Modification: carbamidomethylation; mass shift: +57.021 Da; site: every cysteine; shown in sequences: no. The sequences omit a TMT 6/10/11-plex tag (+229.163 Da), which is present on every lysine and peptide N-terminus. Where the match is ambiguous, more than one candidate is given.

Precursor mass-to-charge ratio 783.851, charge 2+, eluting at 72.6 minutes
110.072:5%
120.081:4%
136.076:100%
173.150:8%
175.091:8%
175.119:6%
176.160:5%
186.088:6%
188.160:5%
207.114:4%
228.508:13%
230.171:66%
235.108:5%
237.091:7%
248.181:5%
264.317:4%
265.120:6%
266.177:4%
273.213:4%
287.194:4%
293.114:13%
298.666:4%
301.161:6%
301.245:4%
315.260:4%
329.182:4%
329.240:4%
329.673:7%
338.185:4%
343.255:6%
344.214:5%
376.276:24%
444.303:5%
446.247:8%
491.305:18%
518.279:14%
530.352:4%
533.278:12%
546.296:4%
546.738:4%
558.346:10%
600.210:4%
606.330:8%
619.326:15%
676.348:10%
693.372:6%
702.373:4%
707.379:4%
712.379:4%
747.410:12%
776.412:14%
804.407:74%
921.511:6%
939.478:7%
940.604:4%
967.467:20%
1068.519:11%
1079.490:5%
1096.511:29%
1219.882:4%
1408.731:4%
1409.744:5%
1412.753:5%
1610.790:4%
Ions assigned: 237.091 [y2 +MS], 344.214 [b1 +N], 518.279 [b3 +SS], 619.326 [b4 +T], 676.348 [b5 +G], 804.407 [b6 +Q], 967.467 [b7 +Y], 1096.511 [b8 +E], 1079.490 [b8-NH3], 776.412 [a6], 939.478 [a7], 1068.519 [a8], 186.088 [GQ internal], 207.114 [YA-CO internal], 235.108 [YA internal], 265.120 [YE-CO internal], 293.114 [YE internal], 136.076 [imm(Y)], 230.171 [tag ion]
Proposed peptides: {"NSSTGQYEYAMS": 0.99}
Modifications: only the fixed ones; Elemental formula: C63[13C]4H100N15[15N]O25S; Explained intensity: 59%; Bond coverage: 8 of 11; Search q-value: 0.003; Protein match: Alpha,alpha-trehalose-phosphate synthase [UDP-forming] 56 kDa subunit (TPS1, Q00764); Specificity: one end was not made by the enzyme

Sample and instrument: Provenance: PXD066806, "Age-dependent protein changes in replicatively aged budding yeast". Origin (species): Saccharomyces cerevisiae. Recorded for this sample: strain: BY4743 (diploid); material: isolated nuclei. Proteolysis: trypsin. Instrument of acquisition: Q Exactive.